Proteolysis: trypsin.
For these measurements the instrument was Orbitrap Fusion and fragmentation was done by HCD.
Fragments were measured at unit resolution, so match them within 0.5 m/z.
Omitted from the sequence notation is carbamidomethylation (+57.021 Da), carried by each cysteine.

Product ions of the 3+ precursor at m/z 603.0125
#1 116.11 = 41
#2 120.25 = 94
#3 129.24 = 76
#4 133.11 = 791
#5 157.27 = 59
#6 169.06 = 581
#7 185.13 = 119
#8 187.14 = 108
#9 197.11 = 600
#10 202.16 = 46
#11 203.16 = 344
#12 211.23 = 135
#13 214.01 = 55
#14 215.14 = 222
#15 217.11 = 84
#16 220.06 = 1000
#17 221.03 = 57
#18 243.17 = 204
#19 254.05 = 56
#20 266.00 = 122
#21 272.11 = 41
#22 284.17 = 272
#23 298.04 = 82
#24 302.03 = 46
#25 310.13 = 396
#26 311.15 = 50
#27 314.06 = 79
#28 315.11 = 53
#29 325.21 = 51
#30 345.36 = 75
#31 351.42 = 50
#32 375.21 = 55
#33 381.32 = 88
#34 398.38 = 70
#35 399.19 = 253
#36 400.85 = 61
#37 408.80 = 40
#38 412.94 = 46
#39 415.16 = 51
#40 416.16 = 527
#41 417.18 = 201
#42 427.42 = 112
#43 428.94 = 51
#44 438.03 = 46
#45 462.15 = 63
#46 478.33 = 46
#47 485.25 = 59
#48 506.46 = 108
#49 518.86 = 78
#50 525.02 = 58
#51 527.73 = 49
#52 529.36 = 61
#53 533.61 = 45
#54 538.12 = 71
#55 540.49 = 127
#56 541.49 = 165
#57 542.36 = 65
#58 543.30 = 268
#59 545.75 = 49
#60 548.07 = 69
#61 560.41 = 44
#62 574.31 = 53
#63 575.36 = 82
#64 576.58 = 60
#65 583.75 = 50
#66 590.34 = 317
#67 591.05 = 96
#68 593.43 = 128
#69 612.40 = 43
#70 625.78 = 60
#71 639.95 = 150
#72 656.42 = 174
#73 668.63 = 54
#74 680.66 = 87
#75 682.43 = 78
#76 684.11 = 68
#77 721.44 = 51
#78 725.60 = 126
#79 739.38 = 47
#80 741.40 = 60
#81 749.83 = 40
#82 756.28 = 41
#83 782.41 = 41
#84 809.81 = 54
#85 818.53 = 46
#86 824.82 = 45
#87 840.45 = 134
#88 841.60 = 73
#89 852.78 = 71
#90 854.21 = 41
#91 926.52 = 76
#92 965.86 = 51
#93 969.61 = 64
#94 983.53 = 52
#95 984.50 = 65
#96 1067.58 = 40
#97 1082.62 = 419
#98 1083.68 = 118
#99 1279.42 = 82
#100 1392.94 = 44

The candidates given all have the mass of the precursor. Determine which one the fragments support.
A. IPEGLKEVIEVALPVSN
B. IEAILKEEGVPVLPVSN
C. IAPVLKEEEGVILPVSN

The answer is IEAILKEEGVPVLPVSN, option B. Match counts for b and y ions: 6 for A, 18 for B and 10 for C.

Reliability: 99%
Peak assignments: 133.11 = y1, 220.06 = y2, 416.16 = y4, 529.36 = y5, 725.60 = y7, 243.17 = b2, 314.06 = b3, 427.42 = b4, 540.49 = b5, 668.63 = b6, 926.52 = b8, 983.53 = b9, 1082.62 = b10, 590.34 = b11++, 639.95 = b12++, 116.11 = y1-NH3, 202.16 = y2-H2O, 203.16 = y2-NH3, 215.14 = a2, 399.19 = y4-NH3 or b7++, 417.18 = y4 M+1, 1083.68 = b10 M+1